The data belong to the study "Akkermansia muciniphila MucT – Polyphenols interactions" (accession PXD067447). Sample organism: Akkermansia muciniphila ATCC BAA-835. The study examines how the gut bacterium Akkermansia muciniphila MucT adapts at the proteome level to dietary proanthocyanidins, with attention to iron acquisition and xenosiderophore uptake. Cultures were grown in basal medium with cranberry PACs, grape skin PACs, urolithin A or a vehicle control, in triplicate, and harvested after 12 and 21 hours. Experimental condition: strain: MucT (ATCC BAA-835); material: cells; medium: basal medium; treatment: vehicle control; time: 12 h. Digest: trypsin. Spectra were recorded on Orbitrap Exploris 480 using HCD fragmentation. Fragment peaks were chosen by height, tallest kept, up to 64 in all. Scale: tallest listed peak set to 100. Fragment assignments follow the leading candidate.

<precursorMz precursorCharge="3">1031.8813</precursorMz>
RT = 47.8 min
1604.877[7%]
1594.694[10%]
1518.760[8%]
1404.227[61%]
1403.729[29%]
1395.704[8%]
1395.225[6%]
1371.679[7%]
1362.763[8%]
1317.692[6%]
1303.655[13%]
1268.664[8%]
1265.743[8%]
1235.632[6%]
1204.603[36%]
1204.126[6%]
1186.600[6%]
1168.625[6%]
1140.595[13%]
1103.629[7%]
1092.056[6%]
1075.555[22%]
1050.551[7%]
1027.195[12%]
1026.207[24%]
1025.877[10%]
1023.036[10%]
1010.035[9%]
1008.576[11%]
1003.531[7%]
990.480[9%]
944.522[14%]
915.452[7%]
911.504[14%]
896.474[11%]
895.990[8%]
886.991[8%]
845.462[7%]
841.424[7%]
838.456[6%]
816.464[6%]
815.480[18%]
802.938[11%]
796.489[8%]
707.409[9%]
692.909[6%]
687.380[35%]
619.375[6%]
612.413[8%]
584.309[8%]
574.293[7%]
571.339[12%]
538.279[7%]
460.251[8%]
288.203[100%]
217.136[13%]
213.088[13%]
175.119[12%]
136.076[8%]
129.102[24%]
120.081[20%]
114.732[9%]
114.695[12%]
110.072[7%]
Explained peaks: 175.119 y1, 288.203 y2, 460.251 y4, 687.380 y7, 815.480 y8, 944.522 y9, 1075.555 y10, 538.279 y10(2+), 1204.603 y11, 1303.655 y12, 1518.760 y14, 841.424 y15(2+), 1092.056 y20(2+), 571.339 b5, 796.489 b7, 911.504 b8, 1265.743 b12, 845.462 b15(2+), 895.990 b16(2+), 1010.035 b18(2+), 1204.126 b21(2+), 1317.692 b24(2+), 1403.729 b26(2+), 1186.600 y11-H2O, 886.991 b16-H2O(2+), 1395.225 b26-NH3(2+), 217.136 a2, 1025.877 precursor-H2O(3+), 1026.207 precursor-NH3(3+), 120.081 imm F, 136.076 imm Y, 1404.227 b26(2+) iso1
Candidate peptides:
1) MIGLRPKDIAGLFYNTVEMEKGAVGDIR | 99%
Modified residues: none
Calculated monoisotopic mass: 3092.6151 Da
Error: +2.3 ppm
Matched intensity: 66%
Protein match: RNA helicase (Amuc_0452, B2UNH8)
Location: 477-504
Taxon: Akkermansia muciniphila
Observed mass: 3092.622 Da
Residues the ladder does not order: M1-R5, P6-K7, I9-L12, G22-V24, G25-D26